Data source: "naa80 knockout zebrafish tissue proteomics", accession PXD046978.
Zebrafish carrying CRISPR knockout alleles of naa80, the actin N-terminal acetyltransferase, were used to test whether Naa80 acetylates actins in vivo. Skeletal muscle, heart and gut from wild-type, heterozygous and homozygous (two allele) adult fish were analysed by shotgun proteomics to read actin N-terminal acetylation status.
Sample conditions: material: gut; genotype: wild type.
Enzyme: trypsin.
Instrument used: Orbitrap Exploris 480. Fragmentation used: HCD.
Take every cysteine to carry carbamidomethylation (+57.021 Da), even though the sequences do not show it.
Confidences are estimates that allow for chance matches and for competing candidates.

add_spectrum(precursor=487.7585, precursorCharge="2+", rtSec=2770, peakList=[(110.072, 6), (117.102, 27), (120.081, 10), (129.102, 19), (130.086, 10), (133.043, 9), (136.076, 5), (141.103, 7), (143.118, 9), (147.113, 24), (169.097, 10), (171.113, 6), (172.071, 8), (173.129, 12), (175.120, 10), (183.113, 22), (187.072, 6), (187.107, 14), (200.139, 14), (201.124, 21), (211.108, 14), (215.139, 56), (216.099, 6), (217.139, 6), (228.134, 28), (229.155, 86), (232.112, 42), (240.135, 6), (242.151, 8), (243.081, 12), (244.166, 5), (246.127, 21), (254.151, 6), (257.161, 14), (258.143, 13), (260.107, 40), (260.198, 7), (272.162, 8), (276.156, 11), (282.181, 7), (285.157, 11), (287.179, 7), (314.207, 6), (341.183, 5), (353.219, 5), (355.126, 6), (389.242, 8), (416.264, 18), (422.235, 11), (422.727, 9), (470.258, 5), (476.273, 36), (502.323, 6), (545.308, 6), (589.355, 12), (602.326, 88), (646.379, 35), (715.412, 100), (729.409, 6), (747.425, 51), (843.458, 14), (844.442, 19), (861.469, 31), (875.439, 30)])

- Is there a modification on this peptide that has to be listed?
  No reportable modification.

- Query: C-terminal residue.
  That is arginine (R).

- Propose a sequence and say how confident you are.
  VCLGEGLAR (confident, 99%)

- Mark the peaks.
    133.043 imm. C(cam)
  175.120 y1
  232.112 a2
  242.151 internal-GLA
  260.107 b2
  416.264 y4
  545.308 y5
  602.326 y6
  715.412 y7
  875.439 y8